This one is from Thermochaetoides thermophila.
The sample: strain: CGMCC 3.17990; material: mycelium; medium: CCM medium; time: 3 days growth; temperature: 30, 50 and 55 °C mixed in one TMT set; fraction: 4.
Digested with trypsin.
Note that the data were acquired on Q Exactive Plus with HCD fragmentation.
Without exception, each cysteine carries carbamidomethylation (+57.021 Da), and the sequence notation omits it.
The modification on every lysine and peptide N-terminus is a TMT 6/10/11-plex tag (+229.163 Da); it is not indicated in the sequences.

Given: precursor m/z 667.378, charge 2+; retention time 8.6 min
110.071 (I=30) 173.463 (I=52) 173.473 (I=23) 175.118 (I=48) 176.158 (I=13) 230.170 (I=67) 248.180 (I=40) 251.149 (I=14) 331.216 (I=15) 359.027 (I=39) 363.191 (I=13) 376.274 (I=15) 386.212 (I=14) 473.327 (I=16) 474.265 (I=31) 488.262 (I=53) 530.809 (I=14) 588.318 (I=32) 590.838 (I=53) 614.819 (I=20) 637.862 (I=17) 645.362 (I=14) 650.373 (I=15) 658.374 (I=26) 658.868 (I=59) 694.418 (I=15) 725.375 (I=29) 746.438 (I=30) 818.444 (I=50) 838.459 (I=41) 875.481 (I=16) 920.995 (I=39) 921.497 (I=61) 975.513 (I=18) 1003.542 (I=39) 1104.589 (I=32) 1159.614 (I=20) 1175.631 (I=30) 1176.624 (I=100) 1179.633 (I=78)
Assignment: TGAEHLHIAR
Assignment confidence: very high
Modifications: only the fixed ones
Formula: C55[13C]4H97N18[15N]O16
Share of listed intensity explained: 39%
Backbone bonds with an ion: 7 of 9
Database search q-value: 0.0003
Protein: Presequence protease, mitochondrial (CTHT_0066280, G0SGG8)
Residues: 52-61
Measured neutral mass: 1332.741 Da
Residues whose order the peaks leave open: G2-A3, I8-A9
Ion assignments:
110.071,imm. H
175.118,y1
230.170,tag ion
331.216,b1
363.191,b5^2+
488.262,b7^2+
588.318,b4
658.374,prec-18^2+
658.868,prec-17^2+
725.375,b5
746.438,y6
838.459,b6
875.481,y7
975.513,b7
1003.542,y9